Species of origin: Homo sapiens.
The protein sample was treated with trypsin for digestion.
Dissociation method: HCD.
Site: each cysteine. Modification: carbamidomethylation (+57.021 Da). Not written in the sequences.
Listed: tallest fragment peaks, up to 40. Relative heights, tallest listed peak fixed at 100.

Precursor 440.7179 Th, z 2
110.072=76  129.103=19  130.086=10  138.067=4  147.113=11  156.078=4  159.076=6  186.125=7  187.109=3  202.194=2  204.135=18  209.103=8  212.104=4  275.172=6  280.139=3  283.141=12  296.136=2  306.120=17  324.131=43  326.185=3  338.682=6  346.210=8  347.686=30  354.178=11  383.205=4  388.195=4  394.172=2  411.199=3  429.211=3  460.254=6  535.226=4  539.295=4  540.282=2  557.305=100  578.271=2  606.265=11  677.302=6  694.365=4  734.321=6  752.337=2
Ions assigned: {"immonium H": 110.072, "y1-18": 129.103, "y1-17": 130.086, "y1": 147.113, "a2": 159.076, "y2-18": 186.125, "y2-17": 187.109, "y2": 204.135, "int. AH": 209.103, "int. PN": 212.104, "y3": 275.172, "int. PNA": 283.141, "a3": 296.136, "b3-18": 306.120, "b3": 324.131, "y4": 346.210, "y7(2+)": 347.686, "int. PNAA": 354.178, "y8(2+)": 383.205, "int. PNAAG": 411.199, "y5": 460.254, "b5": 535.226, "y6-17": 540.282, "y6": 557.305, "a6": 578.271, "b6": 606.265, "b7": 677.302, "y7": 694.365, "b8": 734.321}
Peptide call: DAHPNAAGK (confidence 0.99)
Molecular formula: C36H57N13O13 | Precursor error: +1.6 ppm | Bond coverage: 8 of 8 | Measured neutral mass: 879.421 Da | Order not shown by the fragments: none